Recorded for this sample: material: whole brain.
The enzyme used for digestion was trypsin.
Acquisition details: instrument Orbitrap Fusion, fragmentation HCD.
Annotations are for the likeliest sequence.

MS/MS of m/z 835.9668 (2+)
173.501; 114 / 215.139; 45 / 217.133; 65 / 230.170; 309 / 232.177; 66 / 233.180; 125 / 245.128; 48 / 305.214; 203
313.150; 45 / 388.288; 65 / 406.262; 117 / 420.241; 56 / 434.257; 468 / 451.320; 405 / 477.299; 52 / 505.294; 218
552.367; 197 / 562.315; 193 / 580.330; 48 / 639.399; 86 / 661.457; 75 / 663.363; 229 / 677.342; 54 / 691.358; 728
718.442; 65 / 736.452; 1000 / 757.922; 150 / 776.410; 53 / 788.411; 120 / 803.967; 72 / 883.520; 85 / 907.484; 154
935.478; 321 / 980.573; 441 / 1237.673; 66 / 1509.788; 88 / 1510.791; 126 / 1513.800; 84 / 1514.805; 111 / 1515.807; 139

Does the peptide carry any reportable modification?
Yes, the peptide has a TMTpro tag on the N-terminus and a TMTpro tag on K10.

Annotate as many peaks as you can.
217.13: internal-PF-CO; 245.13: internal-PF; 305.21: cleaved tag; 406.26: a1; 434.26: b1; 451.32: y1; 477.30: a2; 505.29: b2; 552.37: y2; 562.32: b3; 639.40: y3; 663.36: a4; 691.36: b4; 718.44: y4-H2O; 736.45: y4; 788.41: b5; 883.52: y5; 907.48: a6; 935.48: b6; 980.57: y6; 1237.67: y9

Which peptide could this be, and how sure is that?
(+304.21)-EAGEPFPSTK(+304.21) - 0.99

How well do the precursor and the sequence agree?
The theoretical m/z is 835.9659, which gives an error of +1.1 ppm.

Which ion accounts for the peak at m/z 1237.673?
The peak at m/z 1237.673 is the ion y9, which here means the last 9 residues (AGEPFPSTK), charge 1+.

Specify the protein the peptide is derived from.
Apoptosis-associated tyrosine kinase (Aatk, A0ABK0M0C0), residues 1248 to 1257.